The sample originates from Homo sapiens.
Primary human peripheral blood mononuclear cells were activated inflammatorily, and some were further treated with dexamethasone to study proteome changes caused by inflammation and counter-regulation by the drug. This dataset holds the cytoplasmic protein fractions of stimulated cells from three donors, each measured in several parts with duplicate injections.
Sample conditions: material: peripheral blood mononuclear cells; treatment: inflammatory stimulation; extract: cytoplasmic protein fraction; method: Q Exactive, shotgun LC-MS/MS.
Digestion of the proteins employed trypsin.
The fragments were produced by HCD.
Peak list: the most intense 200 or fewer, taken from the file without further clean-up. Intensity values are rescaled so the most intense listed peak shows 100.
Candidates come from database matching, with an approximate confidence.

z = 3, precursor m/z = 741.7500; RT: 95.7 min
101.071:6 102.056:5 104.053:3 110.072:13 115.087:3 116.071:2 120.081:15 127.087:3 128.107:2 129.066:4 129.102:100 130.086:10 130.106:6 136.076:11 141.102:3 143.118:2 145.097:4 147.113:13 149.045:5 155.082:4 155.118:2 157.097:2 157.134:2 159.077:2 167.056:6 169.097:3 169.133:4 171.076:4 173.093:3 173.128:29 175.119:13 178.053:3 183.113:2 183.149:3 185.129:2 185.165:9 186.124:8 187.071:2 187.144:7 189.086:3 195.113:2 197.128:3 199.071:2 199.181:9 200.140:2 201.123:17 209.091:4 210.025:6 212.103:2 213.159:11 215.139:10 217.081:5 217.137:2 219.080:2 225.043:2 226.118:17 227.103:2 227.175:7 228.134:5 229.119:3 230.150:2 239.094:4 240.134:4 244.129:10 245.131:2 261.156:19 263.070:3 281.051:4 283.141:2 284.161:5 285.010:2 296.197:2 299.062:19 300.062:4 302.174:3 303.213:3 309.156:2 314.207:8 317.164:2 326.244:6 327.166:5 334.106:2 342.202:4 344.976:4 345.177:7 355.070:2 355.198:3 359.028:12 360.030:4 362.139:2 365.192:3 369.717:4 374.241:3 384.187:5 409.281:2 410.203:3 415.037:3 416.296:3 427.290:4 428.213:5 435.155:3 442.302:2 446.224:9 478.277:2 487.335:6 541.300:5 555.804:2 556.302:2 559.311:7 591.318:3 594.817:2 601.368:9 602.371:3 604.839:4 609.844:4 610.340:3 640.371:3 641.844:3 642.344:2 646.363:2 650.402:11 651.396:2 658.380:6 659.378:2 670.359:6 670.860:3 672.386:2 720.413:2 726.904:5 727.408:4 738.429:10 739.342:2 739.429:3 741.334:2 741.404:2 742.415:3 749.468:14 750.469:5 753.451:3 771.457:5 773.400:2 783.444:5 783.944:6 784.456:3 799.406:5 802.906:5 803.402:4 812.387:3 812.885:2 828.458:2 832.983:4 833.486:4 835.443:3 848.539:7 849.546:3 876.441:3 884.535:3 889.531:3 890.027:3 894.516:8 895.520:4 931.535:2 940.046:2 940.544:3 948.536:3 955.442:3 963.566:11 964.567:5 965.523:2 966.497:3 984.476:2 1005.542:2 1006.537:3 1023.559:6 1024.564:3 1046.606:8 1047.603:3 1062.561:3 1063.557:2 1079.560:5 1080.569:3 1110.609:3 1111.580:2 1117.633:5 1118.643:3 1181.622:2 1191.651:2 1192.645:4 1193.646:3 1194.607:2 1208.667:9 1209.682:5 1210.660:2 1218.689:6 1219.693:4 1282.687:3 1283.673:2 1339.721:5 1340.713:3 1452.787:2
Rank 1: TDKTLVLLMGKEGVHGGLINK (90%)
Mods: none | Molecular formula: C98H171N27O29S | Calculated mass: 2222.2457 Da | Precursor mass error: -7.9 ppm | Matched intensity: 41% | Order not fixed by the main ion series: T1-D2, G10-K11, G13-V14, G16-L18
Fragment annotation: 102.056 (Imm-E), 104.053 (Imm-M), 110.072 (Imm-H), 129.102 (y1-H2O), 130.086 (y1-NH3), 130.106 (y1-H2O M+1), 147.113 (y1), 173.093 (b3²⁺), 189.086 (a2), 199.071 (b2-H2O), 217.081 (b2), 228.134 (internal GGL), 244.129 (y2-NH3), 245.131 (y2-NH3 M+1), 261.156 (y2), 296.197 (internal TLV-H2O), 314.207 (internal TLV), 317.164 (internal MGK), 326.244 (internal LVL), 327.166 (b3-H2O), 345.177 (b3), 365.192 (internal HGGL), 369.717 (y7²⁺), 374.241 (y3), 427.290 (internal TLVL), 428.213 (b4-H2O), 442.302 (internal KTLV), 446.224 (b4), 541.300 (b5-H2O), 559.311 (b5), 601.368 (y6), 602.371 (y6 M+1), 604.839 (y12²⁺), 640.371 (b6-H2O), 658.380 (b6), 659.378 (b6 M+1), 670.359 (y13²⁺), 670.860 (y13²⁺ M+1), 726.904 (y14²⁺), 727.408 (y14²⁺ M+1), 738.429 (y7), 739.429 (y7 M+1), 753.451 (b7-H2O), 771.457 (b7), 783.444 (y15²⁺), 783.944 (y15²⁺ M+1), 832.983 (y16²⁺), 833.486 (y16²⁺ M+1), 884.535 (b8), 889.531 (y17²⁺), 890.027 (y17²⁺ M+1), 894.516 (y9), 895.520 (y9 M+1), 931.535 (y18-NH3²⁺), 940.046 (y18²⁺), 940.544 (y18²⁺ M+1), 1005.542 (y10-H2O), 1006.537 (y10-NH3), 1023.559 (y10), 1024.564 (y10 M+1), 1191.651 (y12-NH3), 1208.667 (y12), 1339.721 (y13), 1340.713 (y13 M+1), 1452.787 (y14)